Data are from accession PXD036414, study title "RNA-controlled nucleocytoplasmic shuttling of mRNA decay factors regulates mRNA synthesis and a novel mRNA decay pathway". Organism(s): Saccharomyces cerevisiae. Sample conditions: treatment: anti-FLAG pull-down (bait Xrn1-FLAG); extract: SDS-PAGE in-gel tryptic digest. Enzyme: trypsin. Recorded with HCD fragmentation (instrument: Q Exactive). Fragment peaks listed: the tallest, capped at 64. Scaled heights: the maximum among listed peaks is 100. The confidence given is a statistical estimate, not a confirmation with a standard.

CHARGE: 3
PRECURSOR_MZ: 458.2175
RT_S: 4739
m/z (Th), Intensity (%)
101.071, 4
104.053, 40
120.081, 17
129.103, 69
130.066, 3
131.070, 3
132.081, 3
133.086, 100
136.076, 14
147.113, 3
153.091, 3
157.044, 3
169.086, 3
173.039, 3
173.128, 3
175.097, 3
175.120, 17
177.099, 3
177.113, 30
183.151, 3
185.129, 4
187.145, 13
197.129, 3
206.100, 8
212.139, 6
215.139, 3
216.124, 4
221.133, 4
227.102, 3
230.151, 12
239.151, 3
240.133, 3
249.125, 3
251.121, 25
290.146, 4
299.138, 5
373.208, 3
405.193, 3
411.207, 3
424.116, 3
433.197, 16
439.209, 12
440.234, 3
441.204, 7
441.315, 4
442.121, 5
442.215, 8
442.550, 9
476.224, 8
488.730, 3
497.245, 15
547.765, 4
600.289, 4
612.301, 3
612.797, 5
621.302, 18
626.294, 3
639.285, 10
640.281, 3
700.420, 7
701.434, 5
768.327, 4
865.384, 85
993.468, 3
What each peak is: y1 at 175.12; y2 at 290.15; y3 at 476.22; y4 at 639.29; y5 at 768.33; y6 at 865.38; y6^2+ at 433.20; y7 at 993.47; y7^2+ at 497.25; y8^2+ at 547.77; y9^2+ at 621.30; y7-NH3^2+ at 488.73; y9-H2O^2+ at 612.30; y9-NH3^2+ at 612.80; a2 at 251.12; int. TK-H2O at 212.14; int. PE at 227.10; int. TK at 230.15; int. FT at 249.13; immonium M at 104.05; immonium F at 120.08; immonium Y at 136.08
Sequence: MFTKPEYWDR, high, 99%
Modifications: none
Molecular formula: C64H89N15O17S
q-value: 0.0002
Observed mass: 1371.631 Da